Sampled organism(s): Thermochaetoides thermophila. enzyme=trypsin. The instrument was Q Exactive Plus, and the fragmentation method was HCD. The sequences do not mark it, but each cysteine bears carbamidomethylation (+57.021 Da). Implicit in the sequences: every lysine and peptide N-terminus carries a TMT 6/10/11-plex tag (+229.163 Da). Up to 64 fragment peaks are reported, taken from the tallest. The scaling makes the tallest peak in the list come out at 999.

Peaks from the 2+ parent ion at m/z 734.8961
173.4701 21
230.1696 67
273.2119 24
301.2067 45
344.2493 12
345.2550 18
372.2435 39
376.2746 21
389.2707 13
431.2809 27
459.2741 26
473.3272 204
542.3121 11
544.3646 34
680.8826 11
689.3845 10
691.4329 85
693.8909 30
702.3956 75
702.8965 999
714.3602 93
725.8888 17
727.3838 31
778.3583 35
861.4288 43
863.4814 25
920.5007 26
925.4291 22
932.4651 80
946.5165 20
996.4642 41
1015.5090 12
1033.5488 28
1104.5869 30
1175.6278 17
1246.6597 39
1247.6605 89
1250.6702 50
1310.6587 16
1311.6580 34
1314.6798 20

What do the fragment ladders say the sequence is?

The precursor's neutral mass is 1467.778 Da, given m/z 734.8961 and charge 2+.

y ions in order from the C-terminus, measured from water plus a proton (19.018):
y1 376.2746: +357.2568 = K(+229.16)
y2 473.3272: +97.0526 = P
y3 544.3646: +71.0374 = A
y4 691.4329: +147.0683 = F
y6 863.4814: +172.0485 = possibly D + G
From: last y ion; to: whole peptide (MH+); difference: 605.30 = residues left unassigned

b ions read from the N-terminal end; the starting point is a proton (1.007):
b1 301.2067: +300.1994 = A with the terminal +229.16
b2 372.2435: +71.0368 = A
b3 459.2741: +87.0306 = S
b 778.3583: +319.0842 = residues left unassigned
b 925.4291: +147.0708 = F
b 996.4642: +71.0351 = A
Interval from the last b ion to the full peptide (MH+ less H2O): 454.31 = possibly K(+229.16) + P

b 459.2741 plus y 863.4814 differs from the neutral mass plus two protons by 147.04 = M(+15.99)

Together the steps give AASM[Oxidation][172.0485 Da]FAPK, with each open stretch written as its mass.

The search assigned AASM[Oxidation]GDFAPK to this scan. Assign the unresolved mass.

172.0485 Da is GD, whose residues add up to 172.048.
Peptide mass: 1467.780 Da (calculated).

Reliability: near certain, 99%
Annotation: y1 +K = 376.27, y2 +P = 473.33, y3 +A = 544.36, y4 +F = 691.43, y6 +GD = 863.48, b1 +A = 301.21, b2 +A = 372.24, b3 +S = 459.27, b6 +M[Oxidation]GD = 778.36, b7 +F = 925.43, b8 +A = 996.46, y7-CH4SO = 946.52, y8-CH4SO = 1033.55, y9-CH4SO = 1104.59, b4-CH4SO = 542.31, b6-CH4SO = 714.36, b7-CH4SO = 861.43, b8-CH4SO = 932.47, a1 = 273.21, a2 = 344.25, a3 = 431.28, prec-CH4SO^2 = 702.90, prec-H2O^2 = 725.89, cleaved tag = 230.17